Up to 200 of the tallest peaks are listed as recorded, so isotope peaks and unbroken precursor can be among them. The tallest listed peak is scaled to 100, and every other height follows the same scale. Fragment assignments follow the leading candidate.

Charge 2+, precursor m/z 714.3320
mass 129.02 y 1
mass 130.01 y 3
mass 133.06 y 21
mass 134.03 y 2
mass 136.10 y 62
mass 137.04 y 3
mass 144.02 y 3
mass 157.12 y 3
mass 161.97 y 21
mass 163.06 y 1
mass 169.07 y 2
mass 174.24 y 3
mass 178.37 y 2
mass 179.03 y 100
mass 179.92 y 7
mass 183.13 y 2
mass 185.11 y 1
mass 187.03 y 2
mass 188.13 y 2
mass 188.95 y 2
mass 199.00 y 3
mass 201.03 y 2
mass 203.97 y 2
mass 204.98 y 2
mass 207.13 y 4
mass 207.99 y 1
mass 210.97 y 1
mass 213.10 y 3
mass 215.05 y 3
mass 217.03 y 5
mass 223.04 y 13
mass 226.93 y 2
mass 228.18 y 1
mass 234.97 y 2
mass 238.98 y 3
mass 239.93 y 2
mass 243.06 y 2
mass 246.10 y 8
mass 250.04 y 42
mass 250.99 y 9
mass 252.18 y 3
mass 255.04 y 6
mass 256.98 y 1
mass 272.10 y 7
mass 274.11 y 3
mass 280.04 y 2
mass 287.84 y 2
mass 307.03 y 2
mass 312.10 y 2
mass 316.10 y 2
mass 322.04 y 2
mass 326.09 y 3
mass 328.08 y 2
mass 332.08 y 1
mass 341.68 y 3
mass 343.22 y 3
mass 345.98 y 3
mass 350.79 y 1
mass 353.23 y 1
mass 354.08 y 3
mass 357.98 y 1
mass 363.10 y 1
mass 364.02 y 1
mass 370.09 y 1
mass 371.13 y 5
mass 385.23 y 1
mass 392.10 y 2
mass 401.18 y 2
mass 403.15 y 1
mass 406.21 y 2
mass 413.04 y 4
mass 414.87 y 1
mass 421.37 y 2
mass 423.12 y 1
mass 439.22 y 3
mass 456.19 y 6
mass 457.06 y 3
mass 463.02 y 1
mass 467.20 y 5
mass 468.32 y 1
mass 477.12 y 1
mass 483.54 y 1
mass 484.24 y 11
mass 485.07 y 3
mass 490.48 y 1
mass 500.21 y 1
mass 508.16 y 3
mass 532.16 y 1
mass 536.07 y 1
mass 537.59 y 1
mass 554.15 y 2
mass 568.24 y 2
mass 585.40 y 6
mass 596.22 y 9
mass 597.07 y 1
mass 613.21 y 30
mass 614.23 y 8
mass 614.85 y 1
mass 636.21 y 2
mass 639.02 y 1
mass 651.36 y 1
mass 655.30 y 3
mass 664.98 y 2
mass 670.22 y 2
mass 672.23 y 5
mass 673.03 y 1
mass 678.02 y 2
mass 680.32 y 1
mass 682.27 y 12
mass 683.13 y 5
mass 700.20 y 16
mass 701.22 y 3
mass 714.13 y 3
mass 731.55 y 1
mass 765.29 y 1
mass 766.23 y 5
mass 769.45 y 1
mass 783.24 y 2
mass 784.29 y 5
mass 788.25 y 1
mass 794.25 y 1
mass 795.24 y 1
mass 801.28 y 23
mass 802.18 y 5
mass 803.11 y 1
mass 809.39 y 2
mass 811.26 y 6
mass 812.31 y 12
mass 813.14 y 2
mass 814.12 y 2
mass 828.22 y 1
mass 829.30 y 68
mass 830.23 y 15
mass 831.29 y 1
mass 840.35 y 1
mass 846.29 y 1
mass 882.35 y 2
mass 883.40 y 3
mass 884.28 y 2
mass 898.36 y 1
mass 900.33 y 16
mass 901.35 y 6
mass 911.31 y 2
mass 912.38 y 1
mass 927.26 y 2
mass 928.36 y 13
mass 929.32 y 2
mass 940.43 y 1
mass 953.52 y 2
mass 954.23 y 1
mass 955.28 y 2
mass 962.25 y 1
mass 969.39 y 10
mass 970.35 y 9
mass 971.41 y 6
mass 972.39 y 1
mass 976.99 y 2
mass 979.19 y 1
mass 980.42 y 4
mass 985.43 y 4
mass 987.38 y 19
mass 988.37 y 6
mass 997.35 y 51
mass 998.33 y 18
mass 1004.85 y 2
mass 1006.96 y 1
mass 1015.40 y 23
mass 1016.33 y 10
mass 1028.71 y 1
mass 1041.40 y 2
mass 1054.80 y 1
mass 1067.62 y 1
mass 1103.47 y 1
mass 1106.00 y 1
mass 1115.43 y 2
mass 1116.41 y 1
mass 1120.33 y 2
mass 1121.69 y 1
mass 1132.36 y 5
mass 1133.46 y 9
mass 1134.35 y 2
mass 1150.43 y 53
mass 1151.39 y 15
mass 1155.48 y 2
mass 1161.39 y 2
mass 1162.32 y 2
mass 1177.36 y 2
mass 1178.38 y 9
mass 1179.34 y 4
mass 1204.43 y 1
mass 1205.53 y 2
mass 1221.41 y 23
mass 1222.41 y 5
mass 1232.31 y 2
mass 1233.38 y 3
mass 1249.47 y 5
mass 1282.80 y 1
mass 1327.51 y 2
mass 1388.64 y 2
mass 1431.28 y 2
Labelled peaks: 179.03 (y1); 250.04 (y2); 413.04 (y3); 272.10 (b2); 371.13 (b3); 484.24 (b4); 613.21 (b5); 700.20 (b6); 829.30 (b7); 928.36 (b8); 1015.40 (b9); 1178.38 (b10); 1249.47 (b11); 161.97 (y1-NH3); 255.04 (b2-NH3); 354.08 (b3-NH3); 467.20 (b4-NH3); 596.22 (b5-NH3); 682.27 (b6-H2O); 811.26 (b7-H2O); 812.31 (b7-NH3); 911.31 (b8-NH3); 997.35 (b9-H2O); 1161.39 (b10-NH3); 456.19 (a4); 672.23 (a6); 801.28 (a7); 987.38 (a9); 1150.43 (a10); 136.10 (imm. Y); 468.32 (b4-NH3 13C); 485.07 (b4 13C); 597.07 (b5-NH3 13C); 614.23 (b5 13C); 683.13 (b6-H2O 13C); 701.22 (b6 13C); 813.14 (b7-NH3 13C); 830.23 (b7 13C); 912.38 (b8-NH3 13C); 929.32 (b8 13C); 1016.33 (b9 13C); 1162.32 (b10-NH3 13C); 1179.34 (b10 13C)
Plausible peptides:
1) RDVIESEVSYAC[Carbamidomethyl]	0.99
Modified residues: carbamidomethylation on C12
Formula: C59H94N16O23S
Calculated mass: 1426.6398 Da
Bond coverage: 10 of 11
Neutral mass: 1426.649 Da
Peptide ends: one end was not made by the enzyme

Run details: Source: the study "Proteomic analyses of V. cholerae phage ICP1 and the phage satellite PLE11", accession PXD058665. The study covers Vibrio cholerae O1 biovar El Tor str. N16961 and Vibrio phage ICP1_2006_E. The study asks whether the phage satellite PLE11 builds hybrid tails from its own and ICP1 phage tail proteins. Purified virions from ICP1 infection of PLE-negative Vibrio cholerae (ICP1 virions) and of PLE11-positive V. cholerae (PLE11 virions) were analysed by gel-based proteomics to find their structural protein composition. Sample details: strain: ICP1_2006_Dha_E deltaCRISPR deltacas2-3; material: purified ICP1 virions; genotype: PLE-negative host; treatment: infection with ICP1_2006_Dha_E deltaCRISPR deltacas2-3 at MOI 2.5. Proteins were subjected to digestion with trypsin. Fragment spectra were generated by HCD and measured on Orbitrap Fusion Lumos. Fragment m/z values are accurate only to about 0.5.